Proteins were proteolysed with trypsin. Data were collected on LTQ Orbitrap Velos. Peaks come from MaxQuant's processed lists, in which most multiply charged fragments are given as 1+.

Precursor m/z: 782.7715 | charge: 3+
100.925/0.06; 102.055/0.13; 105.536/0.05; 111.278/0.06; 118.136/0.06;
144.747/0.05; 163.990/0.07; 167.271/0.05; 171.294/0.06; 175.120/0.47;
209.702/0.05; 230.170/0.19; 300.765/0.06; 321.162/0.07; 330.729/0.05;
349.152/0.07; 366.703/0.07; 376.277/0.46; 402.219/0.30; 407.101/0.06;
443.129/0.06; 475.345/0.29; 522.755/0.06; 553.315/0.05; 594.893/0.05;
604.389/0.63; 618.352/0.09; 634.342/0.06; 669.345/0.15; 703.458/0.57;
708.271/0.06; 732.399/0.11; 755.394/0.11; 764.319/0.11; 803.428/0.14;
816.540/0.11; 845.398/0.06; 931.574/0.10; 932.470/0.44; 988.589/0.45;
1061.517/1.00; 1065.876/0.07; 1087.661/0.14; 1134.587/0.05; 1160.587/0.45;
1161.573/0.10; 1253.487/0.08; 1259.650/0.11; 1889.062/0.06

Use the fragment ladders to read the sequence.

Since the precursor at m/z 782.7715 has charge 3+, its neutral mass is 2345.293 Da.

y fragments, read from the C-terminus, starting with one water and one proton (19.018):
y1 376.277: +357.259 = K(+229.16)
y2 475.345: +99.068 = V
y3 604.389: +129.044 = E
y4 703.458: +99.069 = V
y5 816.540: +113.082 = L/I
y6 931.574: +115.034 = D
y7 988.589: +57.015 = G
y8 1087.661: +99.072 = V
What remains between the final y ion and the whole peptide (MH+)? 1258.64 = a gap (residues unknown)

b series, N-terminal residue first, counted from a proton (1.007):
b? 618.352: +617.345 = a gap (residues unknown)
b? 732.399: +114.047 = N
b? 803.428: +71.029 = A
b? 932.470: +129.042 = E
b? 1061.517: +129.047 = E
b? 1160.587: +99.070 = V
b? 1259.650: +99.063 = V

Partial sequence: [gap 617.345]NAEEVVVGDLVEVK[+229.1629]. Mass does not tell L from I, so L stands for either.

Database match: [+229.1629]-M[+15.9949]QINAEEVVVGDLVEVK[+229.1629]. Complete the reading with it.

The gap of 617.345 is [+229.1629]-M[+15.9949]QI, calculated 617.341.
The peptide's calculated mass is 2345.292 Da.

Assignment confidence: 0.99
Annotation: 376.277 -> y1 | 475.345 -> y2 | 604.389 -> y3 | 703.458 -> y4 | 816.540 -> y5 | 931.574 -> y6 | 988.589 -> y7 | 1087.661 -> y8 | 618.352 -> b3 | 732.399 -> b4 | 803.428 -> b5 | 932.470 -> b6 | 1061.517 -> b7 | 1160.587 -> b8 | 1259.650 -> b9 | 102.055 -> E immonium | 230.170 -> intact tag